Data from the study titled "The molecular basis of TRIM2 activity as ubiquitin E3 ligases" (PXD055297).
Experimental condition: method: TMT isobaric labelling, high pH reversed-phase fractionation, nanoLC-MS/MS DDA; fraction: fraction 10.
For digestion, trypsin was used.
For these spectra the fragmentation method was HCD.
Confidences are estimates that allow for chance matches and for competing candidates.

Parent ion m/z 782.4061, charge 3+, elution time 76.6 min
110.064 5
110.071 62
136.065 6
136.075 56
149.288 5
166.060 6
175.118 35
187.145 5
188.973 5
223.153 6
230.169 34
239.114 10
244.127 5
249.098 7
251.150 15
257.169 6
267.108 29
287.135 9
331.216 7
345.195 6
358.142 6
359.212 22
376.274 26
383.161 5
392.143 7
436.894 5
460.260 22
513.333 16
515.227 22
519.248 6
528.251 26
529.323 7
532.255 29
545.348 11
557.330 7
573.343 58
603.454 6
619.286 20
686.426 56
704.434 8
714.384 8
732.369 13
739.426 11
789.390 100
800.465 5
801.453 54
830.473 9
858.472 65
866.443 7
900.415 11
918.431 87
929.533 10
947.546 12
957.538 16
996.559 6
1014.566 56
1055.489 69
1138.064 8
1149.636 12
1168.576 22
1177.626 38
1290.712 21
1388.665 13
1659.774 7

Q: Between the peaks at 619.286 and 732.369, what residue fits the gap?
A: Observed 113.083, residue mass 113.084, matched to leucine or isoleucine (L/I).

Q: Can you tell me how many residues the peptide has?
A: Number of residues: 19.

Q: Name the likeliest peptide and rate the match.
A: (+229.16)-ETLLN(+0.98)GVGYLHEGLSPMER 0.99

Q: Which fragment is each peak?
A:
110.071 H immonium
136.075 Y immonium
175.118 y1
223.153 internal LH-CO
230.169 tag ion
239.114 internal HE-CO
249.098 internal HE-H2O
251.150 internal LH
267.108 internal HE
287.135 y2-NH3
331.216 a1
358.142 internal PME
359.212 b1
460.260 b2
515.227 y4-NH3
519.248 y9-H2O++
528.251 y9++
532.255 y4
545.348 a3
573.343 b3
619.286 y5
686.426 b4
714.384 b11++
732.369 y6
789.390 y7
801.453 b5
858.472 b6
900.415 y8-H2O
918.431 y8
957.538 b7
996.559 b8-H2O
1014.566 b8
1055.489 y9
1149.636 a9
1168.576 y10
1177.626 b9
1290.712 b10
1388.665 y12
1659.774 y15